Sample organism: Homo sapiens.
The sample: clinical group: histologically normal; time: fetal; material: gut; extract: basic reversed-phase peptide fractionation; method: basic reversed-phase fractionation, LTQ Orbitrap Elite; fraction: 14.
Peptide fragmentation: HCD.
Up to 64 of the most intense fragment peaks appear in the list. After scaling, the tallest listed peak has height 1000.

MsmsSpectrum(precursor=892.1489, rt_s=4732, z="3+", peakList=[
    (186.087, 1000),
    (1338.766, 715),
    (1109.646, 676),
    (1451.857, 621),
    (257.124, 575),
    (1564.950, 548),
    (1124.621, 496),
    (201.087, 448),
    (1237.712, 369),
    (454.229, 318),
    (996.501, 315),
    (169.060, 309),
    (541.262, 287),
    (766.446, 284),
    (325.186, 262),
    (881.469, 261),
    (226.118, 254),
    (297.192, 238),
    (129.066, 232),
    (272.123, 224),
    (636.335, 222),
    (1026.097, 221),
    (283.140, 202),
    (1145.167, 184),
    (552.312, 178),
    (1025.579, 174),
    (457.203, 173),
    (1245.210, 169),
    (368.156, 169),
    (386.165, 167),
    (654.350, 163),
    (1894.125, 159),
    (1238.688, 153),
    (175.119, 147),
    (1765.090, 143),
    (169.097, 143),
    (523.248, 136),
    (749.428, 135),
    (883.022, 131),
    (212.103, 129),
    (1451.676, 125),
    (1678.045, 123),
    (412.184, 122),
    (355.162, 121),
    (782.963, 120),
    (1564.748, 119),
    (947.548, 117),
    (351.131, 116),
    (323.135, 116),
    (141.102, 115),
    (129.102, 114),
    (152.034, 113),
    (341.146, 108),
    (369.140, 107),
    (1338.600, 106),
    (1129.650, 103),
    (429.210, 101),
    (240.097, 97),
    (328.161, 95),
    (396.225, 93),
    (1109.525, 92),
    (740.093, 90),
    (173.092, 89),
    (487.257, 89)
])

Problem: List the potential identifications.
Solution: GQAEAPAGVESILLTIKDDTIYLTR (confident)

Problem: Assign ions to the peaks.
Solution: y1 = 175.119, y4 = 552.312, y6 = 766.446, y7 = 881.469, y8 = 996.501, y13^2 = 782.963, y15^2 = 883.022, y16^2 = 947.548, y18^2 = 1025.579, b2 = 186.087, b3 = 257.124, b4 = 386.165, b5 = 457.203, y6-NH3 = 749.428, b2-NH3 = 169.060, b3-NH3 = 240.097, b4-H2O = 368.156, b4-NH3 = 369.140, a5 = 429.210, int(PAG) = 226.118, int(AEA) = 272.123, int(PAGV) = 325.186, int(PAGVE) = 454.229, int(PAGVES) = 541.262

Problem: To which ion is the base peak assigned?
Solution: Ion b2 is the peak at m/z 186.087: the first 2 residues (GQ), charge 1+.

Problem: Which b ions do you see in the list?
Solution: b2, b3, b4 and b5.

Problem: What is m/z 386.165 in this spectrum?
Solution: At m/z 386.165: b4, corresponding to the first 4 residues (GQAE), charge 1+.